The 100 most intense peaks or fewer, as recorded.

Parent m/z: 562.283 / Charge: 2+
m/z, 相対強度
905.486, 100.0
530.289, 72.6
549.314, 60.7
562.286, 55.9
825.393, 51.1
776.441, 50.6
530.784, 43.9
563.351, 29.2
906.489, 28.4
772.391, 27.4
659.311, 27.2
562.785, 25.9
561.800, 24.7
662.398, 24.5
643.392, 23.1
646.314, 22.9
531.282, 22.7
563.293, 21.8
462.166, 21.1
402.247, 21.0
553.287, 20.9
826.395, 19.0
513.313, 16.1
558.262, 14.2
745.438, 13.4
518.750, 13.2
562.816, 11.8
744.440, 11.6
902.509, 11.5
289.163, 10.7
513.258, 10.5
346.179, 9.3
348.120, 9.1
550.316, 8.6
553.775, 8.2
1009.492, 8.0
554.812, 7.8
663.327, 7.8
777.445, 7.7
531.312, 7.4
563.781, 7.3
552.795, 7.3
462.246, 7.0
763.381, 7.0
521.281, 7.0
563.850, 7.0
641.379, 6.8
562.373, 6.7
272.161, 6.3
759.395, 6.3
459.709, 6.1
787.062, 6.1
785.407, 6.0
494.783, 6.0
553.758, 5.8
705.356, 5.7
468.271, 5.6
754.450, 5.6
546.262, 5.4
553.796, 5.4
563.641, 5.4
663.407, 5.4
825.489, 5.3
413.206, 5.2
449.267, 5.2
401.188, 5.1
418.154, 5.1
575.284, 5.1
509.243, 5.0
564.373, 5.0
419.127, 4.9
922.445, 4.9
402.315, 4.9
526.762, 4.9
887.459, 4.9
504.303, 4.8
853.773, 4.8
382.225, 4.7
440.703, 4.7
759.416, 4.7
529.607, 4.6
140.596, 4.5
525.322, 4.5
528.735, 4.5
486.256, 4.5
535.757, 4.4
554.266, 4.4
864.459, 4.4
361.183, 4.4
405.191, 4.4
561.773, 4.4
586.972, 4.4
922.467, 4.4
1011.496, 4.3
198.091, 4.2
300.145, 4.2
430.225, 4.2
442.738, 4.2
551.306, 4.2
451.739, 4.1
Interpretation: AM(+15.99)ENLFINR
Conf.: 99%
Modifications: oxidation on M2; Share of listed intensity explained: 35%; Bonds covered: 7 of 8; Precursor neutral mass: 1122.551 Da
Peak identities: [(289.16, "y2 +NR"), (402.25, "y3 +I"), (549.31, "y4 +F"), (662.40, "y5 +L"), (776.44, "y6 +N"), (905.49, "y7 +E"), (526.76, "y8 2+ +M(+15.99)"), (348.12, "b3 +AM(+15.99)E"), (462.17, "b4 +N"), (759.42, "y6-NH3"), (887.46, "y7-H2O"), (553.78, "prec-NH3 2+"), (562.29, "prec 2+"), (550.32, "y4 isotope"), (562.79, "prec 2+ isotope"), (663.41, "y5 isotope"), (777.45, "y6 isotope"), (906.49, "y7 isotope")]

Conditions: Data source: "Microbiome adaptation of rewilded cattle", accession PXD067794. Taxon: Bos taurus. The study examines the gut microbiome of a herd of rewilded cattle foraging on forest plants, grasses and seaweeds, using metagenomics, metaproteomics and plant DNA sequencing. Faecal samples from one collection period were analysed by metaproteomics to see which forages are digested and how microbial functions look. Conditions of this sample: material: feces; setting: rewilded free-ranging herd, forest and coastal foraging; extract: microbial cell protein, in-gel tryptic digest. Protease: trypsin. Mass spectrometer: timsTOF Pro.